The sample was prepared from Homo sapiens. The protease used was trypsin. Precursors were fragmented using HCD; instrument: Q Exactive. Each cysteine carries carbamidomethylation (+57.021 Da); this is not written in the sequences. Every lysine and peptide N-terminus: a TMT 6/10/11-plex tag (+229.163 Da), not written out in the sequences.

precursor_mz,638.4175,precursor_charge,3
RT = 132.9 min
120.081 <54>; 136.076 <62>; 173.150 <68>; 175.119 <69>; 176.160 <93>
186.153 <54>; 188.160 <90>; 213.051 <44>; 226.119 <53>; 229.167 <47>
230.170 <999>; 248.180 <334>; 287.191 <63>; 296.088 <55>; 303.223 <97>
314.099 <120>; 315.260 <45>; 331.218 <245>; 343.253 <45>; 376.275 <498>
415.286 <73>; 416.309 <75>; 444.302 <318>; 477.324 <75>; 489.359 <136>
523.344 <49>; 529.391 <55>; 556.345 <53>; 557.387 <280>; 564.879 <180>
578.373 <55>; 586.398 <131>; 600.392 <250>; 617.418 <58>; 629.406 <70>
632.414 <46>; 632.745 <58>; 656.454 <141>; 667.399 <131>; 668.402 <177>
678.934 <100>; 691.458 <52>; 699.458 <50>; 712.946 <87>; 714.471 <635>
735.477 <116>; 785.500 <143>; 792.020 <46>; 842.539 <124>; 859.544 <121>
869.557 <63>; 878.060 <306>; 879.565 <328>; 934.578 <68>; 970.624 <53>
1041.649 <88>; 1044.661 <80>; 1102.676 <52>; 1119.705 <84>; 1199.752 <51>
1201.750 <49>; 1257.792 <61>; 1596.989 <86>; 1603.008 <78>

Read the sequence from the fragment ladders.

Neutral mass 1912.231 Da (precursor m/z 638.4175, 3+).

The y series goes from the C-terminus, and its starting value is water plus a proton (19.018):
y1 376.275: +357.257 = K(+229.16)
y2 489.359: +113.084 = L/I
y3 617.418: +128.059 = Q
y4 714.471: +97.053 = P
y? 1257.792: +543.321 = maybe K(+229.16) + W; order not shown
Delta mass, final y ion to intact peptide (MH+): 655.45 = a gap, left open

b-ion series, N-terminus onward, starting at 1.007 (a proton):
b1 331.218: +330.211 = T with the terminal +229.16
b2 444.302: +113.084 = L/I
b3 557.387: +113.085 = L/I
b4 656.454: +99.067 = V
b5 785.500: +129.046 = E

b 785.500 plus y 714.471 differs from the neutral mass plus two protons by 414.27 = maybe G + K(+229.16); order not shown

Result: TLLVE[gap 414.27]PQLK, incomplete where a mass is shown. Any L could be I.

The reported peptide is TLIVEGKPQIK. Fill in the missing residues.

- GK[+229.1629]: calculated 414.279, observed 414.27
Total: 1912.233 Da calculated, 1912.231 Da from the precursor.

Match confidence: 99%
Interpreted peaks:
mz,ion
226.119,int(PQ)
230.170,intact tag
303.223,a1
331.218,b1
376.275,y1
415.286,int(GK)
416.309,a2
444.302,b2
489.359,y2
529.391,a3
557.387,b3
564.879,y6^2
600.392,b7^2
617.418,y3
629.406,y7^2
632.414,precursor-H2O^3
632.745,precursor-NH3^3
656.454,b4
678.934,y8^2
712.946,b9^2
714.471,y4
735.477,y9^2
785.500,b5
792.020,y10^2
1257.792,y7